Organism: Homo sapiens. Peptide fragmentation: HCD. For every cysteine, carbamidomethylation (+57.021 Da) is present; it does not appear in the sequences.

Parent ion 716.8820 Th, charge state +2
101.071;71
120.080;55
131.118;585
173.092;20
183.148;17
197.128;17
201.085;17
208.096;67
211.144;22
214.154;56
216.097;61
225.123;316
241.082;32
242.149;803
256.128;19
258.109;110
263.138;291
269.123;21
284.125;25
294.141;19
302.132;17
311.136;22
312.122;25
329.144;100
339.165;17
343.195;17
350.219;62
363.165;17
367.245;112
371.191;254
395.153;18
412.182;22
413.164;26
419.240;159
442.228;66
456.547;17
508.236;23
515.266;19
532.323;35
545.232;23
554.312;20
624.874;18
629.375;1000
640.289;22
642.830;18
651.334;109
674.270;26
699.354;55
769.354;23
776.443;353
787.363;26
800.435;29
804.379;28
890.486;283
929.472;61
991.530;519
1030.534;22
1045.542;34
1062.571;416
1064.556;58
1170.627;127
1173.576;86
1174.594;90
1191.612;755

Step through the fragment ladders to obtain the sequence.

The neutral mass of the precursor (m/z 716.8820, 2+) is 1431.749 Da.

y ions, from the C-terminus, starting at water plus a proton (19.018):
y2 263.138: +244.120 = a gap that could be F + P, or L/I + M
y3 419.240: +156.102 = R
y4 532.323: +113.083 = L/I
y5 629.375: +97.052 = P
y6 776.443: +147.068 = F
y7 890.486: +114.043 = N
y8 991.530: +101.044 = T
y9 1062.571: +71.041 = A
y10 1191.612: +129.041 = E
Last y -> MH+ (whole peptide): 241.14 = a gap that could be L/I + Q

b series, N-terminal end first, starting from the mass of a proton (1.007):
b2 242.149: +241.142 = a gap that could be L/I + Q
b3 371.191: +129.042 = E
b4 442.228: +71.037 = A
b 804.379: +362.151 = a gap that this step does not resolve
b 1170.627: +366.248 = a gap that this step does not resolve
What is left from the last b ion to MH+ less water: 244.12 = a gap that could be F + P, or L/I + M

So far the sequence reads {241.142}EATNFPLR{244.120}, with masses in place of the unread parts. L = Leu or Ile.

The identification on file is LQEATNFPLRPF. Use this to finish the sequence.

Gap 241.142 -> LQ (241.143)
Gap 244.120 -> PF (244.121)
The whole peptide comes to 1431.751 Da, against 1431.749 measured.

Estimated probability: 99%
Peak identities: immonium Q at 101.071, immonium F at 120.080, int(AT) at 173.092, int(PL-CO) at 183.148, int(EA) at 201.085, int(PL) at 211.144, a2+ at 214.154, int(TN) at 216.097, b2-NH3+ at 225.123, b2+ at 242.149, int(QE) at 258.109, y2+ at 263.138, int(EAT-H2O) at 284.125, int(EAT) at 302.132, int(QEA-H2O) at 311.136, int(QEA) at 329.144, a3+ at 343.195, int(TNF) at 363.165, int(PLR) at 367.245, b3+ at 371.191, y3+ at 419.240, b4+ at 442.228, y4+ at 532.323, y5+ at 629.375, b6-NH3+ at 640.289, y11-H2O++ at 651.334, y6+ at 776.443, b7-NH3+ at 787.363, b7+ at 804.379, y7+ at 890.486, y8+ at 991.530, y9-NH3+ at 1045.542, y9+ at 1062.571, b10+ at 1170.627, y10-NH3+ at 1174.594, y10+ at 1191.612